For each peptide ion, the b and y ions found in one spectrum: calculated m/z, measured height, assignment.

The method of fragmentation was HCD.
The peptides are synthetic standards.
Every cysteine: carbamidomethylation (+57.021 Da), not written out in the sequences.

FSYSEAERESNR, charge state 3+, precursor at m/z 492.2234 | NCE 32
175.119	9	y1
235.108	8	b2
289.162	1	y2
331.172	5	y5²⁺
376.194	3	y3
395.694	1	y6²⁺
431.212	10	y7²⁺
495.734	7	y8²⁺
505.237	3	y4
539.250	43	y9²⁺
620.781	91	y10²⁺
664.297	100	y11²⁺

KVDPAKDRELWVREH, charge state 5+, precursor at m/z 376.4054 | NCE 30
156.077	39	y1
343.198	33	b3
363.688	4	y5²⁺
375.537	5	y8³⁺
413.879	12	y9³⁺
420.230	6	y6²⁺
440.250	2	b4
441.220	14	y3
456.577	41	y10³⁺
480.257	100	y11³⁺
512.607	42	y12³⁺
540.289	19	y4
550.950	13	y13³⁺
562.802	9	y8²⁺
620.315	26	y9²⁺
684.363	14	y10²⁺
719.881	17	y11²⁺
726.368	11	y5
768.408	2	y12²⁺

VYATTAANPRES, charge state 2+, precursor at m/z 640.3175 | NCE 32
263.139	66	b2
334.176	11	b3
488.246	32	y4
602.289	28	y5
673.326	51	y6
744.363	54	y7
845.411	59	y8
946.459	66	y9
1017.496	100	y10

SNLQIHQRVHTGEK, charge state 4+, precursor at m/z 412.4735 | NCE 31
147.113	35	y1
202.082	41	b2
276.155	5	y2
276.156	5	y7³⁺
286.145	3	y5²⁺
315.166	16	b3
333.177	21	y3
347.188	2	b6²⁺
364.528	38	y9³⁺
402.223	30	y10³⁺
413.730	9	y7²⁺
434.225	31	y4
438.906	29	b11³⁺
444.909	3	y11³⁺
477.759	46	y8²⁺
482.604	28	y12³⁺
489.267	5	b8²⁺
520.618	3	y13³⁺
546.289	100	y9²⁺
556.309	2	b5
571.283	13	y5
602.831	98	y10²⁺
657.855	16	b11²⁺
666.860	30	y11²⁺
670.352	5	y6
693.368	2	b6
723.402	3	y12²⁺
780.424	2	y13²⁺
826.453	6	y7
954.512	9	y8
1091.570	3	y9

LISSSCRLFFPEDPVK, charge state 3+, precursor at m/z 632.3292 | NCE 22
147.113	1	y1
227.175	16	b2
314.207	2	b3
342.682	2	y6²⁺
343.234	4	y3
402.705	1	b7²⁺
416.216	1	y7²⁺
458.261	1	y4
459.247	1	b8²⁺
532.781	1	b9²⁺
546.292	2	y9²⁺
606.316	2	b10²⁺
624.343	1	y10²⁺
684.356	6	y6
704.358	2	y11²⁺
747.874	3	y12²⁺
776.877	1	b13²⁺
791.390	5	y13²⁺
831.425	3	y7
834.906	100	y14²⁺
891.448	5	y15²⁺
978.493	1	y8
1064.556	1	b9
1211.624	1	b10

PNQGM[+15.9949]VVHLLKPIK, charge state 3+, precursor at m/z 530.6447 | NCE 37
147.113	60	y1
212.103	55	b2
260.197	12	y2
340.162	12	b3
357.250	100	y3
397.183	9	b4
424.789	19	y7²⁺
440.211	18	b8²⁺
474.324	8	y8²⁺
485.345	25	y4
496.753	8	b9²⁺
523.858	8	y9²⁺
544.218	18	b5
598.429	24	y5
625.886	8	y11²⁺
643.287	15	b6
689.916	3	y12²⁺
711.513	31	y6
742.355	9	b7
746.937	10	y13²⁺
848.572	42	y7
879.414	4	b8
947.640	14	y8
992.498	4	b9
1046.708	7	y9
1250.765	3	y11

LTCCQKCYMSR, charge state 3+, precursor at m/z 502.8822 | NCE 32
175.119	24	y1
215.139	14	b2
262.151	11	y2
358.646	2	y5²⁺
375.170	2	b3
393.191	23	y3
422.694	5	y6²⁺
486.723	3	y7²⁺
556.255	27	y4
557.728	2	b8²⁺
566.738	33	y8²⁺
646.754	83	y9²⁺
697.278	100	y10²⁺
716.285	45	y5
844.380	23	y6
972.439	16	y7
1132.470	15	y8

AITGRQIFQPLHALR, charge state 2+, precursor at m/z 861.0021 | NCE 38
175.119	100	y1
185.128	39	b2
286.176	9	b3
288.203	14	y2
359.240	18	y3
496.299	25	y4
499.299	43	b5
508.288	13	b9²⁺
627.357	9	b6
681.886	27	b12²⁺
689.907	7	y11²⁺
706.436	84	y6
717.404	14	b13²⁺
718.418	11	y12²⁺
740.441	11	b7
825.484	6	y14²⁺
834.494	27	y7
887.510	26	b8
981.563	74	y8
1015.568	71	b9
1094.647	33	y9
1222.705	44	y10
1225.705	65	b11
1362.764	17	b12
1546.885	6	b14

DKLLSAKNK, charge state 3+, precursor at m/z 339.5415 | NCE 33
131.081	7	y2²⁺
147.113	71	y1
230.648	13	y4²⁺
244.129	48	b2
261.156	81	y2
274.164	15	y5²⁺
330.706	21	y6²⁺
357.213	37	b3
387.248	16	y7²⁺
389.251	33	y3
460.288	31	y4
470.297	14	b4
547.320	100	y5
660.404	27	y6

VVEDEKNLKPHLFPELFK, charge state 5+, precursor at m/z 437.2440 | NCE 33
147.113	81	y1
199.144	53	b2
204.136	6	y3²⁺
294.181	100	y2
317.184	30	y5²⁺
328.187	6	b3
407.265	65	y3
430.566	3	b11³⁺
443.214	9	b4
468.261	8	b12³⁺
515.790	4	y8²⁺
517.284	3	b13³⁺
536.308	27	y4
564.316	8	y9²⁺
580.666	3	y14³⁺
619.009	4	y15³⁺
628.364	4	y10²⁺
630.344	2	b16³⁺
633.361	57	y5
645.346	47	b11²⁺
662.023	8	y16³⁺
700.351	4	b6
701.888	24	b12²⁺
741.927	2	y12²⁺
775.422	13	b13²⁺
780.429	10	y6
814.394	3	b7
893.513	4	y7
927.478	3	b8
1127.625	5	y9

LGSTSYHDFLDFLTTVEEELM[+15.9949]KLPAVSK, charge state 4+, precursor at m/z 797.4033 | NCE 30
147.113	21	y1
171.113	31	b2
234.145	39	y2
258.145	4	b3
333.213	16	y3
501.303	84	y5
614.387	26	y6
618.780	28	b11²⁺
630.847	9	y11²⁺
695.368	38	y12²⁺
744.903	31	y13²⁺
795.426	51	y14²⁺
845.950	100	y15²⁺
889.518	13	y8
902.492	23	y16²⁺
1002.602	8	y9
1008.442	18	b9
1025.174	8	y27³⁺
1033.540	8	y18²⁺
1236.553	40	b11
1383.622	21	b12